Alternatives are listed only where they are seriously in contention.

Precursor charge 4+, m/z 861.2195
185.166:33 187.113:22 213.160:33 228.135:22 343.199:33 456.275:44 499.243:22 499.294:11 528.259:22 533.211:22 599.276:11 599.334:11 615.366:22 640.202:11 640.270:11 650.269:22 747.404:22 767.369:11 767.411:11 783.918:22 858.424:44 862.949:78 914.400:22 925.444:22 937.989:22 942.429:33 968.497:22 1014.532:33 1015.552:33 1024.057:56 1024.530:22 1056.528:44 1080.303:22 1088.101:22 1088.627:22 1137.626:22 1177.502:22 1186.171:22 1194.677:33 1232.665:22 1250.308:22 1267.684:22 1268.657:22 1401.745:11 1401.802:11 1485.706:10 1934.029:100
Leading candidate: LNNDLTVDGILVQLPLPGHLDESKITNSVQAK
Assignment confidence: 60%
Next best: other - 40%
Observed mass: 3440.849 Da
Annotation:
b2+ 228.135
int. PLPGHL 615.366
y7+ 747.404
b9-NH3+ 925.444
y19-NH3++ 1015.552
y19++ 1024.057
y20++ 1088.101
y21++ 1137.626
b12+ 1267.684
y18+ 1934.029

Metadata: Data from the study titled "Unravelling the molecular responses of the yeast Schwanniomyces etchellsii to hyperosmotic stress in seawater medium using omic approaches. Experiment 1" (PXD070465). The protease here was trypsin. Analysis was carried out on TripleTOF 6600+.